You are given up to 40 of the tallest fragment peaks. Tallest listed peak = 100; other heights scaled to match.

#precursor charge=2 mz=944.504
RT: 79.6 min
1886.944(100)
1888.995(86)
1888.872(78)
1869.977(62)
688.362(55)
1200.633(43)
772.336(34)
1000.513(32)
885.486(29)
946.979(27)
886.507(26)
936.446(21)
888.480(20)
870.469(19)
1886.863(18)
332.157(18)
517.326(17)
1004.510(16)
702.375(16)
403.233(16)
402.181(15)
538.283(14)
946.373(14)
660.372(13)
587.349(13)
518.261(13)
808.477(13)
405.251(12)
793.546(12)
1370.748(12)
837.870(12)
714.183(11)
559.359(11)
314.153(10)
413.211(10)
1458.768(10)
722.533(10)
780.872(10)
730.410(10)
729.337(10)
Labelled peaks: 517.326: y5, 885.486: y9, 1000.513: y10, 1200.633: y12, 1370.748: y14, 332.157: b3, 518.261: b5, 688.362: b7, 888.480: b9, 314.153: b3-H2O, 413.211: b4-H2O, 870.469: b9-H2O, 660.372: a7
Best candidate: M[+15.9949]ALVSGISLDPEAAIGVTK
Estimated confidence: 0.60
Runners-up: none of these, probability 0.40
Measured neutral mass: 1886.993 Da

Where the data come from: Sample source (organism): Bos taurus. For digestion, trypsin was used. Analysis was carried out on timsTOF Pro.